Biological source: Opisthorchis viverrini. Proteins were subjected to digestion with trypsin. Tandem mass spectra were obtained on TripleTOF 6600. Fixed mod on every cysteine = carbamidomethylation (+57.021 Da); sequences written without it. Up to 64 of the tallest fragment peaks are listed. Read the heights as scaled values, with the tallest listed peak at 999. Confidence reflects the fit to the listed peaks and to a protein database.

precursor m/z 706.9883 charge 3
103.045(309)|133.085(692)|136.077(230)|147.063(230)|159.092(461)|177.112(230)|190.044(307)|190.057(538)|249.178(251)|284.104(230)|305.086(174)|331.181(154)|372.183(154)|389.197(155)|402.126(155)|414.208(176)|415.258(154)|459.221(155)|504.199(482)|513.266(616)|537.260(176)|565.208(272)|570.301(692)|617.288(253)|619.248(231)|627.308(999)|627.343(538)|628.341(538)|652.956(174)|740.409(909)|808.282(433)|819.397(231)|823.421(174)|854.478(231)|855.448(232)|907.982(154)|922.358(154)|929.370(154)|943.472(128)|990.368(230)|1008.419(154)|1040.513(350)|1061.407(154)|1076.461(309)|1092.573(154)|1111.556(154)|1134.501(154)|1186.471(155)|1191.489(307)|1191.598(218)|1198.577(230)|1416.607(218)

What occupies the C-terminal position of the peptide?
Arginine (R).

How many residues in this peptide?
19 residues long.

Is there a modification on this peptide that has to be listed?
Yes. What should be reported: acetylation on the N-terminus and oxidation on M1.

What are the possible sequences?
{"[+42.0106]-M[+15.9949]DPYQDLSAWNLGGPPSGR": 0.99}

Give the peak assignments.
513.266 [y_5]; 570.301 [y_6]; 627.308 [y_7]; 740.409 [y_8]; 854.478 [y_9]; 1040.513 [y_10]; 1111.556 [y_11]; 1198.577 [y_12]; 190.057 [b_1]; 305.086 [b_2]; 402.126 [b_3]; 565.208 [b_4]; 808.282 [b_6]; 1008.419 [b_8]; 990.368 [b_8-H2O]; 1061.407 [b_9-H2O]; 414.208 [internal WNL]; 617.288 [internal PYQDL]; 136.077 [imm Y]; 159.092 [imm W]

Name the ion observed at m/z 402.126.
The ion b_3 gives the peak at m/z 402.126; it corresponds to the first 3 residues (MDP), charge 1+.

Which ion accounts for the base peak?
The ion y_7 gives the peak at m/z 627.308; it corresponds to the last 7 residues (GGPPSGR), charge 1+.

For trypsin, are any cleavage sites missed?
Missed cleavages: none.

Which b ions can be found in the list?
b1, b2, b3, b4, b6 and b8.